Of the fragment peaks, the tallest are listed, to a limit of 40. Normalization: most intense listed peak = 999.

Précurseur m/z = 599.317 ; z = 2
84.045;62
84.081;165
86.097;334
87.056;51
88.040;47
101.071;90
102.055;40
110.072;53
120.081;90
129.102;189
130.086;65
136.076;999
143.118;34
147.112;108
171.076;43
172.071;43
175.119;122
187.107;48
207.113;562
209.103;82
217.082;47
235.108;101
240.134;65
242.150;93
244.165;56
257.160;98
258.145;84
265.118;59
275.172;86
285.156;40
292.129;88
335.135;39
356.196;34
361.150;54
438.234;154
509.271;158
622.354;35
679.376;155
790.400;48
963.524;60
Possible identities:
1. AYGNLGLAYQK | 0.99
Formula: C55H84N14O16
Backbone bonds with an ion: 8 of 10
Neutral mass: 1196.619 Da
Matched peaks: 84.045 [Q-NH3 immonium], 84.081 [K-NH3 immonium], 86.097 [L/I immonium], 87.056 [N immonium], 101.071 [Q immonium], 129.102 [y(1)-H2O+], 130.086 [y(1)-NH3+], 136.076 [Y immonium], 147.112 [y(1)+], 172.071 [internal GN], 207.113 [a(2)+], 235.108 [b(2)+], 242.150 [internal GLA], 257.160 [y(2)-H2O+], 258.145 [y(2)-NH3+], 275.172 [y(2)+], 285.156 [internal GNL], 292.129 [b(3)+], 335.135 [internal YGN], 438.234 [y(3)+], 509.271 [y(4)+], 622.354 [y(5)+], 679.376 [y(6)+], 963.524 [y(9)+]

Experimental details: enzyme=trypsin. Acquisition details: instrument Q Exactive, fragmentation HCD.